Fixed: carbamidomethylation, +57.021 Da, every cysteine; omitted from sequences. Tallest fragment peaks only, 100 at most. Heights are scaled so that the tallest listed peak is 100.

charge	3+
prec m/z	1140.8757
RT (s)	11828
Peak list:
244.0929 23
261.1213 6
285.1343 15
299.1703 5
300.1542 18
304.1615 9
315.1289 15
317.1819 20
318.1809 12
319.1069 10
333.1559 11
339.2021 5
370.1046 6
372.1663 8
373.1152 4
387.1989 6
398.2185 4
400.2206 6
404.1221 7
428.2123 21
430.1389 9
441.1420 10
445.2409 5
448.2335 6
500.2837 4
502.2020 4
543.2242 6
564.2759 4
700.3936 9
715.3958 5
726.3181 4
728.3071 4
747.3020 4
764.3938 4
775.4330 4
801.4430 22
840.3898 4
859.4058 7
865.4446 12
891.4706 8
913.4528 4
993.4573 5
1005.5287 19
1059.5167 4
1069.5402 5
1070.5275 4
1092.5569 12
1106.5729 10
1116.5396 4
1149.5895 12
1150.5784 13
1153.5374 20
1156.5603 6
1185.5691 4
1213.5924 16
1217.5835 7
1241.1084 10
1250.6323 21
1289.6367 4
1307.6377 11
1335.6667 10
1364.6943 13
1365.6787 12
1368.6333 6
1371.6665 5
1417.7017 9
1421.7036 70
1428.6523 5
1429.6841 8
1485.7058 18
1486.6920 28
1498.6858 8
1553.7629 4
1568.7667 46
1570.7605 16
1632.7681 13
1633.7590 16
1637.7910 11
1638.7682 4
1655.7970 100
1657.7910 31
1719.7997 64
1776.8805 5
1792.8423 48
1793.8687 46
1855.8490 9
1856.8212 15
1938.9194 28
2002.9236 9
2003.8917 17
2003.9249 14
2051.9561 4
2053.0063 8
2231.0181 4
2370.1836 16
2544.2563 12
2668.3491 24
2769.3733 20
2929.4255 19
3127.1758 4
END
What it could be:
1. LADQCTGLQGFLLFHSFGGGTGSGFTSLLM[Oxidation]ER (prob. 45%)
2. LADQCTGLQGFLIFHSFGGGTGSGFTSLLM[Oxidation]ER (prob. 45%)
Mass alone cannot separate the I and L versions.
Fragment assignments under the best match: {"b3": 300.1542, "y2": 304.1615, "y3-CH4SO": 387.1989, "a4": 400.2206, "b4": 428.2123, "y4-CH4SO": 500.2837, "y4": 564.2759, "y6-CH4SO": 700.3936, "b7-H2O": 728.3071, "y6": 764.3938, "y7-CH4SO": 801.4430, "b8": 859.4058, "y7": 865.4446, "y19-H2O 2+": 993.4573, "y9-CH4SO": 1005.5287, "y9": 1069.5402, "y11-CH4SO": 1149.5895, "y10": 1156.5603, "y11": 1213.5924, "y23 2+": 1217.5835, "y12-CH4SO": 1250.6323, "y13": 1371.6665, "b13": 1417.7017, "y15-CH4SO": 1421.7036, "y14": 1428.6523, "y15": 1485.7058, "y16-CH4SO": 1568.7667, "y16": 1632.7681, "y16 isotope": 1633.7590, "y17-CH4SO": 1655.7970, "y17": 1719.7997, "y19": 2003.9249, "y20-CH4SO": 2053.0063, "y23-CH4SO": 2370.1836, "y24-H2O": 2544.2563, "y26-CH4SO": 2668.3491, "y28-CH4SO": 2929.4255}

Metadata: The analysed material came from Schistosoma mansoni. Sample conditions: material: male posterior third (back end); time: adult, 45 days after mouse infection; sex: male. Protein digestion was performed with trypsin.